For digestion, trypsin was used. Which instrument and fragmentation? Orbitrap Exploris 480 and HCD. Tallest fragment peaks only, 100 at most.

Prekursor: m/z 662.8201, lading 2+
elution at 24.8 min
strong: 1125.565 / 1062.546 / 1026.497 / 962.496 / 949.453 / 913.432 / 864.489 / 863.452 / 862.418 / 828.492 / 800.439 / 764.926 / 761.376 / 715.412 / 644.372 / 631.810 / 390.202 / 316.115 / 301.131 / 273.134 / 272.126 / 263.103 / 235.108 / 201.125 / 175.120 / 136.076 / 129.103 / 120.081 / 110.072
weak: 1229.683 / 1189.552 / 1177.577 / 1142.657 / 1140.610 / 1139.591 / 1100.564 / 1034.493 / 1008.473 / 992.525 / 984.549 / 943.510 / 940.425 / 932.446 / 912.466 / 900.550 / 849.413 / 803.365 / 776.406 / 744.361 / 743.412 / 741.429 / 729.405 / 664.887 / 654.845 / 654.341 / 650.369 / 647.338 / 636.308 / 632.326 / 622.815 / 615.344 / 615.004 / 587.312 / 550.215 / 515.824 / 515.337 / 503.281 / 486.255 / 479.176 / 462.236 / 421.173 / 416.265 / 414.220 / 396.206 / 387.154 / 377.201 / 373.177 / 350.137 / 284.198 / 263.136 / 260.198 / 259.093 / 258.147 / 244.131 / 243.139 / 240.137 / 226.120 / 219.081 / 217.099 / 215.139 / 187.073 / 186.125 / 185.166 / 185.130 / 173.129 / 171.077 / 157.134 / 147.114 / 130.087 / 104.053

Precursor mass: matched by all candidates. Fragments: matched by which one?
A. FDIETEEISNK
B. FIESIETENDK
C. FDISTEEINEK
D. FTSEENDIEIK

It is C, FDISTEEINEK. The counts of b and y ions that match are 5 for A, 4 for B, 10 for C and 3 for D.

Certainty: confident
Fragment matches: 120.08: imm(F), 129.10: y1-18, 130.09: y1-17, 147.11: y1, 235.11: a2, 258.15: y2-18, 263.10: b2, 373.18: y3-17, 390.20: y3, 486.26: y4-17, 503.28: y4, 632.33: y5, 761.38: y6, 862.42: y7, 949.45: y8, 1062.55: y9, 1177.58: y10